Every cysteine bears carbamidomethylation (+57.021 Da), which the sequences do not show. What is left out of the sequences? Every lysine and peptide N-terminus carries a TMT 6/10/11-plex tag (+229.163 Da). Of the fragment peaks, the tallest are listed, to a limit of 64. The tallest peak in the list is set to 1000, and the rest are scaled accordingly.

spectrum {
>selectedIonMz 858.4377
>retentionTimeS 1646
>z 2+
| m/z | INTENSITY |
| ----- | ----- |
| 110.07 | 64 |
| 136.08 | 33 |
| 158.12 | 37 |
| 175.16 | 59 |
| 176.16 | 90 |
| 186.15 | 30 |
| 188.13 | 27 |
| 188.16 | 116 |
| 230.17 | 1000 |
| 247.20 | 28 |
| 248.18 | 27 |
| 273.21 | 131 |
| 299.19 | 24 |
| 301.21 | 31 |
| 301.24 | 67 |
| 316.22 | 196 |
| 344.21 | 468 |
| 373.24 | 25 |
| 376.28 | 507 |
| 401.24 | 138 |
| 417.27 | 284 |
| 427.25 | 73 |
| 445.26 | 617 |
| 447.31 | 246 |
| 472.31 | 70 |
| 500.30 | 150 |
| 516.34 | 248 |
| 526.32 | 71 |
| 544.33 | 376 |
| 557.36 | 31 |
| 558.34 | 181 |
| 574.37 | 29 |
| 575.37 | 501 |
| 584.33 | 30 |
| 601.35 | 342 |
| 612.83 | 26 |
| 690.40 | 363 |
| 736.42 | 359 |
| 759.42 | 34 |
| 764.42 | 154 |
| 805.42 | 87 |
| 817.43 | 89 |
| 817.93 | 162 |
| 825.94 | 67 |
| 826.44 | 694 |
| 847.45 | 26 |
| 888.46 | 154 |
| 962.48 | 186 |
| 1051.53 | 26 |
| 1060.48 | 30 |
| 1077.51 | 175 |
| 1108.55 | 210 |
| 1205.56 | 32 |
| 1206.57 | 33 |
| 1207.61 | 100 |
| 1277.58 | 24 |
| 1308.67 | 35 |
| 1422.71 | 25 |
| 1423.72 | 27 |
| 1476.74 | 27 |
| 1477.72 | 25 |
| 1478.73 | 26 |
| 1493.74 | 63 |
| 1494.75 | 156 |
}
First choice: NTVGYM(ox)DDQAK
Match confidence: confident
Close rivals: n/a
Modified residues: oxidation on M6; Elemental formula: C67[13C]8H120N16[15N]2O25S; Theoretical neutral mass: 1714.8602 Da; Precursor mass error: +0.4 ppm; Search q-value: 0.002; Organism: Mus musculus; Measured neutral mass: 1714.861 Da; Stretches of unproven order: none
Ions assigned: 136.08: Imm-Y; 230.17: intact tag; 316.22: a_1; 344.21: b_1; 376.28: y_1; 417.27: a_2; 427.25: b_2-H2O; 445.26: b_2; 447.31: y_2; 516.34: a_3; 526.32: b_3-H2O; 544.33: b_3; 557.36: y_3-H2O; 558.34: y_3-NH3; 575.37: y_3; 584.33: b_4-NH3; 601.35: b_4; 690.40: y_4; 736.42: a_5; 764.42: b_5; 805.42: y_5; 826.44: parent-CH4SO^2+; 847.45: b_6-CH4SO; 888.46: y_6-CH4SO; 962.48: b_7-CH4SO; 1051.53: y_7-CH4SO; 1077.51: b_8-CH4SO; 1108.55: y_8-CH4SO; 1205.56: b_9-CH4SO; 1206.57: b_9-CH4SO isotope; 1207.61: y_9-CH4SO; 1308.67: y_10-CH4SO

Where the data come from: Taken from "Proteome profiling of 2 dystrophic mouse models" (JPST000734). Sample origin: Mus musculus. Sample details: strain: C57BL/6 background; material: tibialis anterior muscle; health: mixed: healthy and Duchenne muscular dystrophy models; time: 16 weeks of age; multiplexed genotypes: wild type, mdx, mdx52 (3 mice each); fraction: IEF fraction 30. The protease used was trypsin. The instrument was Q Exactive, and the fragmentation method was HCD.